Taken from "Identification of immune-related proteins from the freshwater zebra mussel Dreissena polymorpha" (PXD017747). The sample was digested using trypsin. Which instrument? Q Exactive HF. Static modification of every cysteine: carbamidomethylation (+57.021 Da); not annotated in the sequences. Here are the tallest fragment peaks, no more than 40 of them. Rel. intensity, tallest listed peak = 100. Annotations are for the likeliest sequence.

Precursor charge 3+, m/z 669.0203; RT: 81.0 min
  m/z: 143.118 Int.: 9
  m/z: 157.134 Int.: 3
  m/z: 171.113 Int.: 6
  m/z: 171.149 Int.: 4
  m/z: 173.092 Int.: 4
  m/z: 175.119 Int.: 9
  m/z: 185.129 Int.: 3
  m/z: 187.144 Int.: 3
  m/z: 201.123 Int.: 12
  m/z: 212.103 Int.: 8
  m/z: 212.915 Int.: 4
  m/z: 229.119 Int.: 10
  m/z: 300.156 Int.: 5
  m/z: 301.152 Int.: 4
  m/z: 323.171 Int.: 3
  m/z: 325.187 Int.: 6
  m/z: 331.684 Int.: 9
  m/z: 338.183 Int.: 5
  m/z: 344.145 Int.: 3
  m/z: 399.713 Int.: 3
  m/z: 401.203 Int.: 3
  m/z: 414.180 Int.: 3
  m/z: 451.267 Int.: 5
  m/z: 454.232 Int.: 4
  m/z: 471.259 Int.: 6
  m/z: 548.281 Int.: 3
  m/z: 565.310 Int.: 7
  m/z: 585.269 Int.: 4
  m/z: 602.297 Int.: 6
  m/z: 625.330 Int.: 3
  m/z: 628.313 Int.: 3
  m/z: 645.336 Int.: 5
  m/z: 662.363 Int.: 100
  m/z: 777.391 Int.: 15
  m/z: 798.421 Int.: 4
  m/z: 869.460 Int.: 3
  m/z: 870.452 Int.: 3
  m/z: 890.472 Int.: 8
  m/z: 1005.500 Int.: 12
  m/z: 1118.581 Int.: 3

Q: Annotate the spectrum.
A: y1 (175.119), y2 (338.183), y3 (451.267), y4 (565.310), y5 (662.363), y5^2 (331.684), y6 (777.391), y7 (890.472), y8 (1005.500), y9 (1118.581), b2 (171.113), b3 (300.156), b4 (471.259), b5 (602.297), y4-NH3 (548.281), y5-NH3 (645.336), y5-NH3^2 (323.171), b4-NH3 (454.232), b5-NH3 (585.269), b7-H2O (798.421), b7-H2O^2 (399.713), b8-H2O (869.460), a2 (143.118), internal AL-CO (157.134), internal TA (173.092), internal AL (185.129), internal VE-CO (201.123), internal PN (212.103), internal VE (229.119), internal EK[Carbamyl] (301.152), internal PNL (325.187), internal DLD (344.145), internal TALD (401.203)

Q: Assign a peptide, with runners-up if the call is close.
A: AVEK[Carbamyl]MITALDLDPNLYR
Chance of being right: 0.90
Alternatives: -

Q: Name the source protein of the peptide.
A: Myosin motor domain-containing protein (DPMN_026642, A0A9D4RDQ0), residues 639 to 655.

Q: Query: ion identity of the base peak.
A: The identity of the m/z 662.363 peak is y5: the last 5 residues (PNLYR), charge 1+.